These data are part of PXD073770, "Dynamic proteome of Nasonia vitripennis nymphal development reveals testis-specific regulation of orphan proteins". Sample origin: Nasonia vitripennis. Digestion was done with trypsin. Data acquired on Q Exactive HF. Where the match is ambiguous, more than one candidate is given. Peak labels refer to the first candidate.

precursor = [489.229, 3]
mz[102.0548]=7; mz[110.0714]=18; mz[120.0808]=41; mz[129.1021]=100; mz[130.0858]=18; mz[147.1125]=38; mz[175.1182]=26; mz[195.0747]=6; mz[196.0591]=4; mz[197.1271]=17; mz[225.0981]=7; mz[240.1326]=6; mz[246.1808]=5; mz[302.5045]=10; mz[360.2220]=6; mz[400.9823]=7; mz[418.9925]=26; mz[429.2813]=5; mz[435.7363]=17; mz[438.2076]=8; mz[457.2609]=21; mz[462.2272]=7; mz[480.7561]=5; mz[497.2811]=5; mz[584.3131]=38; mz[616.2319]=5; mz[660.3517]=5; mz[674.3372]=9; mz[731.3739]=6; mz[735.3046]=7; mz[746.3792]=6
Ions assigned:
102.0548 → a(1)
110.0714 → imm(H)
120.0808 → imm(F)
129.1021 → y(1)-H2O
130.0858 → y(1)-NH3
147.1125 → y(1)
246.1808 → y(2)
360.2220 → y(3)
438.2076 → internal-SHNV
497.2811 → y(4)
584.3131 → y(5)
616.2319 → b(5)-H2O
731.3739 → y(6)
Ranking:
1. EM(ox)KDNTFSHNVK	99%
Chemical formula: C61H96N18O22S
Calculated monoisotopic mass: 1464.6667 Da
Explained intensity: 61%
Backbone bonds with an ion: 6 of 11
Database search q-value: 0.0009
From protein: Probable enoyl-CoA hydratase, mitochondrial (A0A7M7PYG9)
Location: 105-116
Neutral mass: 1464.665 Da